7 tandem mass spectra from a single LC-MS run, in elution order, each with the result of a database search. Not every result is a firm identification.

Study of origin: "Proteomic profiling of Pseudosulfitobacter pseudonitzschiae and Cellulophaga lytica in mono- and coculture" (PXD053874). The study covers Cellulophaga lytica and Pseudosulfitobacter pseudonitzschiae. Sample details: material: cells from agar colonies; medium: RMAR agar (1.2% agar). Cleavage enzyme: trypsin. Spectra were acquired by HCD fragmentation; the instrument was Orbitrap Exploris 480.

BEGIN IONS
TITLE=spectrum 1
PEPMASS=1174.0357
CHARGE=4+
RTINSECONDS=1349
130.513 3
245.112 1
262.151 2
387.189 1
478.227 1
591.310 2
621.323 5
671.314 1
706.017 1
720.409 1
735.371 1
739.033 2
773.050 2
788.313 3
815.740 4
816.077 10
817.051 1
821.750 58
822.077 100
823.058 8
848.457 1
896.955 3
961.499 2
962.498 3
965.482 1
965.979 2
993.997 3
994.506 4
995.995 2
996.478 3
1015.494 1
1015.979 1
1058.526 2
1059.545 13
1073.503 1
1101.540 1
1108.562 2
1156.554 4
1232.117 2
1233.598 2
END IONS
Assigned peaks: no assignments
Putative IDs: unidentified
Observed mass: 4692.114 Da

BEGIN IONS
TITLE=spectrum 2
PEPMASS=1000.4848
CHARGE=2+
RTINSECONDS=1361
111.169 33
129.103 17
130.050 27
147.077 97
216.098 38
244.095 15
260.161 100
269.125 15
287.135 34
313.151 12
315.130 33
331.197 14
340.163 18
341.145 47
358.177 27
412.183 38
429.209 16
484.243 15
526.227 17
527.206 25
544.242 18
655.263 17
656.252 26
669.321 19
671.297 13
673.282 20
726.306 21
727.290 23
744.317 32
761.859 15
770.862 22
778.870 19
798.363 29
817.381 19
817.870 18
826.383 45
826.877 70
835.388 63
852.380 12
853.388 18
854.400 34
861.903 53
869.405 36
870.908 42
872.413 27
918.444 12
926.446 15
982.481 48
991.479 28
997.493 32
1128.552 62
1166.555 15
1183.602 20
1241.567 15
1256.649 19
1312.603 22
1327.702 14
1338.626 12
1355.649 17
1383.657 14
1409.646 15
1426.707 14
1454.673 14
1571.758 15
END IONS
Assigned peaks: no assignments
Putative IDs: none found
Observed mass: 1998.955 Da

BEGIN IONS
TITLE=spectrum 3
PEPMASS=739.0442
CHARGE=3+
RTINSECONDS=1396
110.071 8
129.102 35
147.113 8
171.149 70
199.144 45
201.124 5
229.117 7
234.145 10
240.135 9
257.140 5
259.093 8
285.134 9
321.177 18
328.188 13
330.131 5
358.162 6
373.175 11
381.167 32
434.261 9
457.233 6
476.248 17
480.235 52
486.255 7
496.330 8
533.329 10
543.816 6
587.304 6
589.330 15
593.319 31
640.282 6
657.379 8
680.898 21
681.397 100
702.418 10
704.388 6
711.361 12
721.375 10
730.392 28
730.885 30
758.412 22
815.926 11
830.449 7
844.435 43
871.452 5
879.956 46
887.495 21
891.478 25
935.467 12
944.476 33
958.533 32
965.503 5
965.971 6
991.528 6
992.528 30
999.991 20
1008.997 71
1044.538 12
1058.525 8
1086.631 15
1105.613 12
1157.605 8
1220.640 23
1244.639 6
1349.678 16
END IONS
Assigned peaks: no assignments
Putative IDs: not identified
Observed mass: 2214.111 Da

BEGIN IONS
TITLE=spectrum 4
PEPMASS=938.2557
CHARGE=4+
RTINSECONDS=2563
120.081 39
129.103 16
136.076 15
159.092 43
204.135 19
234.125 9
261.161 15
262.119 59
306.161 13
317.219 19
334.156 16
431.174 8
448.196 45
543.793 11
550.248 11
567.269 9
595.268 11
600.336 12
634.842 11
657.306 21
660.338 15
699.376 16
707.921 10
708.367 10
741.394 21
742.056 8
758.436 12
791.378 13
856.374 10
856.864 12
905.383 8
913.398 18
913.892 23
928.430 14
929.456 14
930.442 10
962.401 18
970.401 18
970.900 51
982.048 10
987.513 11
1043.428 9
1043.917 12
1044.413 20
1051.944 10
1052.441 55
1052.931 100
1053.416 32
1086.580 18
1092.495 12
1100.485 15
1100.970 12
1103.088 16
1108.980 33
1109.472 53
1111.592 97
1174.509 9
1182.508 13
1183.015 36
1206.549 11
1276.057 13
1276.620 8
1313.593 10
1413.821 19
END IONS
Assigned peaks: no assignments
Putative IDs: no reliable match
Observed mass: 3748.994 Da

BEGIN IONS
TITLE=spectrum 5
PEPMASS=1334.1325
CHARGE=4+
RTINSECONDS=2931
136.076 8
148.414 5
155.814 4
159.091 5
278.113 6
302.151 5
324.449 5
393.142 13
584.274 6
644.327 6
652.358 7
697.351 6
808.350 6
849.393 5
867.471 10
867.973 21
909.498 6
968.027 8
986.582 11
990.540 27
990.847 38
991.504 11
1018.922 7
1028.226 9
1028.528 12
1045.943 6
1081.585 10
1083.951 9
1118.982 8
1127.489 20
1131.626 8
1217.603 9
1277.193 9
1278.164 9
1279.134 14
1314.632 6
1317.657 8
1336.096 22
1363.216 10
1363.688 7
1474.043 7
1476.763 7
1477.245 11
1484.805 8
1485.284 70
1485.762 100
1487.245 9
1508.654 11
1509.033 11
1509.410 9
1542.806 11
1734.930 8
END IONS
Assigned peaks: no assignments
Putative IDs: not identified
Observed mass: 5332.501 Da

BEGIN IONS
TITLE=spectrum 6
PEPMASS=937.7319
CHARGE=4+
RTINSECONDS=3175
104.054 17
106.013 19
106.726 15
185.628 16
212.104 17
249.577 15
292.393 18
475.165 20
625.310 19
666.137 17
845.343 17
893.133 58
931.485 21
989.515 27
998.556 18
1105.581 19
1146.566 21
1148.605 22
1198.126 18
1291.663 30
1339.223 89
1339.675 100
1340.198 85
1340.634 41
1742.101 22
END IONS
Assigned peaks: 989.52 y8, 1148.61 y19²⁺, 1198.13 y20²⁺ +V, 893.13 y23³⁺ +PNA, 475.17 b4, 845.34 b8
Putative IDs:
#1 TEDEIAEGIIPNAVNIDIYKGQDFIDELEKLDK | 60%
Observed mass: 3746.898 Da

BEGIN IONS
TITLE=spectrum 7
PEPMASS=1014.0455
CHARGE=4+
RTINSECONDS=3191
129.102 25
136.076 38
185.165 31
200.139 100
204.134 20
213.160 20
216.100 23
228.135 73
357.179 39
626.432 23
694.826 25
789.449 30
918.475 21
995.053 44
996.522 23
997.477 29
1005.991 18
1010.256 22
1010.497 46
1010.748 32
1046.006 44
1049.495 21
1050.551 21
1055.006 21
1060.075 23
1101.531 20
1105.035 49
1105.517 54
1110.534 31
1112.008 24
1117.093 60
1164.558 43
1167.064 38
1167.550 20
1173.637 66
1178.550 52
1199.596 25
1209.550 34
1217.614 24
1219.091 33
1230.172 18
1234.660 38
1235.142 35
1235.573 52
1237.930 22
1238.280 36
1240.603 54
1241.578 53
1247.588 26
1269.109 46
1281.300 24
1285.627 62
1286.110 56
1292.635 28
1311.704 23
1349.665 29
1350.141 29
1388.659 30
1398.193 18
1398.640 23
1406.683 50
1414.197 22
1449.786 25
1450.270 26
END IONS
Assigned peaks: 995.05 y18²⁺, 1117.09 y20²⁺ +DE, 1173.64 y21²⁺ +L, 1230.17 y22²⁺ +I, 1311.70 y23²⁺ +Y, 918.48 y24³⁺ +M, 228.14 b2 +IN, 129.10 y1-H2O, 1050.55 y19-H2O²⁺, 200.14 a2, 357.18 internal-ENL, 136.08 imm. Y
Putative IDs:
#1 INLATSLGSSLVGSMYILDEPSIGLHPKDTENLIDVLK | 60%
Observed mass: 4052.153 Da